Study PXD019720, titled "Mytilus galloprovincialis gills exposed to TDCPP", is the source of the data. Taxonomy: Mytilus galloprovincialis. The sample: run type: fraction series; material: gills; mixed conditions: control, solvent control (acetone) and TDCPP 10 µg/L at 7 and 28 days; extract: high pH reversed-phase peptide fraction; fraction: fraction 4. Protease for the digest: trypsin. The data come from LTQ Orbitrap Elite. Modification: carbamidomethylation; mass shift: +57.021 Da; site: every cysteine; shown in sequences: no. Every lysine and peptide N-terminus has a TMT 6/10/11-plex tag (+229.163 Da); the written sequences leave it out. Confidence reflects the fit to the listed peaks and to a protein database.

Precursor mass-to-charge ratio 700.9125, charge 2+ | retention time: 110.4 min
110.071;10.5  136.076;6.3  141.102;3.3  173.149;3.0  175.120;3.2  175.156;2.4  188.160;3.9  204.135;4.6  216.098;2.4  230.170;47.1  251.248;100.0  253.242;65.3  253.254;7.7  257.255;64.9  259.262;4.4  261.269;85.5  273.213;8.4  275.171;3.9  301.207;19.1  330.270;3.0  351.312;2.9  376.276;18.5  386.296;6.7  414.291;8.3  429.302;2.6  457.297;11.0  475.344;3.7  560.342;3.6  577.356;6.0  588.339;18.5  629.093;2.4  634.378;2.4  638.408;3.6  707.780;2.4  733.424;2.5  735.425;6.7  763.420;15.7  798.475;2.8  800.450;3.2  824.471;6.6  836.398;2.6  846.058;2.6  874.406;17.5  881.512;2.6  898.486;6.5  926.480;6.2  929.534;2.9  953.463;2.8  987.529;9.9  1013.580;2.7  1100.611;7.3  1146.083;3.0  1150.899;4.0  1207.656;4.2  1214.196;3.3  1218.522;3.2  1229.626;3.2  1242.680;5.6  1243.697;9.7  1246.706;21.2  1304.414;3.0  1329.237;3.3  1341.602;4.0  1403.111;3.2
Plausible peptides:
#1 AIYGEYVK - 99%
Mods: only the fixed ones | Chemical formula: C61[13C]8H107N11[15N]2O17 | Mass error: -0.9 ppm | Intensity explained: 27% | Backbone bonds with an ion: 7 of 7 | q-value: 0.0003 | Source protein: Annexin (MGAL_10B030904, A0A8B6CGX2) | Species: Mytilus galloprovincialis
Marked peaks:
| m/z | ion |
|---|---|
| 230.170 | cleaved tag |
| 301.207 | b1 |
| 376.276 | y1 |
| 763.420 | b5 |
| 987.529 | y6 |
| 273.213 | a1 |
| 414.291 | b2 |
| 1100.611 | y7 |
| 735.425 | a5 |
| 386.296 | a2 |
| 824.471 | y5 |
| 898.486 | a6 |
| 136.076 | Y immonium |
| 926.480 | b6 |
| 577.356 | b3 |
| 475.344 | y2 |
| 638.408 | y3 |
| 634.378 | b4 |